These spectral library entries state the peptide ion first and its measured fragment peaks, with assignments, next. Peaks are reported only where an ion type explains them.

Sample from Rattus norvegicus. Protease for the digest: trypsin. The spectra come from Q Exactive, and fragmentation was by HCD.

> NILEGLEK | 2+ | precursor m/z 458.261
147.113 113 y1
200.139 999 a2
215.139 64 int. LE-CO
228.134 144 b2
243.134 122 int. LE
258.144 174 y2-H2O
276.155 147 y2
300.155 175 int. LEG
341.219 16 b3
413.236 21 int. ILEG
429.196 41 int. EGLE
446.260 274 y4
557.291 103 y5-H2O
575.302 286 y5
670.381 18 y6-H2O
688.386 761 y6
801.477 42 y7
Probability correct: 99%

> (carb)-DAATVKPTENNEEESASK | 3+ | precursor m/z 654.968
159.040 344 b1
202.082 96 a2
230.077 999 b2
234.144 268 y2
301.114 284 b3
384.150 246 b4-H2O
392.214 257 y4
521.261 156 y5
650.294 321 y6
731.837 146 y13++
779.343 316 y7
858.896 100 y16-NH3++
1334.572 708 y12
Probability correct: 85%